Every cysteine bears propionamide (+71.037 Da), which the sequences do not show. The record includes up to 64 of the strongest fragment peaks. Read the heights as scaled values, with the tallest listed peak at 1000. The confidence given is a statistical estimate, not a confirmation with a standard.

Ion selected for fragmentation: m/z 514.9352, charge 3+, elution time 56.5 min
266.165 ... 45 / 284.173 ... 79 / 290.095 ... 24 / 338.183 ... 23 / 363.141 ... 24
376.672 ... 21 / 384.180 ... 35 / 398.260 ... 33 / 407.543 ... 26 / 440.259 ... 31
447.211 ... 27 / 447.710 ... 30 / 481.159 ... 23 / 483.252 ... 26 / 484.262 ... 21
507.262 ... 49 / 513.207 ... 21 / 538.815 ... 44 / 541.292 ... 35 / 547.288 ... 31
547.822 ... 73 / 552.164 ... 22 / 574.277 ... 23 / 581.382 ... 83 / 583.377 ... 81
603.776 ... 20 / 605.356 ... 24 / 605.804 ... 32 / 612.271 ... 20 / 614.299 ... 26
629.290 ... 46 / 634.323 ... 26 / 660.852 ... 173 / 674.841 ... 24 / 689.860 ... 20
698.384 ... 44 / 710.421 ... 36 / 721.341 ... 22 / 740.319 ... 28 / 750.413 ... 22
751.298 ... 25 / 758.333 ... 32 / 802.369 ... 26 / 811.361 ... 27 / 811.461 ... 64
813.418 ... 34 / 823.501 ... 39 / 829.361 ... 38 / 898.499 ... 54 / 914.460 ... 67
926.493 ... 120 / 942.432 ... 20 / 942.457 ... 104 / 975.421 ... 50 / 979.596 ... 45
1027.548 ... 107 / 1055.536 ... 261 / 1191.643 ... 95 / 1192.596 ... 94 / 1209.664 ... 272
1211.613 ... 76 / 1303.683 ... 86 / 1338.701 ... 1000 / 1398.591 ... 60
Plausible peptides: {"GFEDDRIEALLHK": 0.99}
Elemental formula: C68H107N19O22
Intensity explained: 45%
Cleavages seen: 8 of 12
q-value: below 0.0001
Protein match: Presequence protease, mitochondrial (PITRM1, Q5JRX3)
Neutral mass: 1541.784 Da
Order not fixed by the main ion series: G1-F2, A9-L11, H12-K13
Peaks accounted for: 1338.70 y11, 1209.66 y10, 660.85 y11-H2O(2+), 1191.64 y10-H2O, 581.38 y5, 284.17 y2, 547.82 y9(2+), 979.60 y8, 538.82 y9-H2O(2+), 823.50 y7, 710.42 y6

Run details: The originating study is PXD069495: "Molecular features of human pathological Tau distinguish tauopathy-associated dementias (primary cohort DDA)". Species: Homo sapiens. Experimental condition: material: cerebral cortex; clinical group: chronic traumatic encephalopathy; extract: sarkosyl-insoluble fraction. Proteins were proteolysed with trypsin. Data were collected on timsTOF Pro.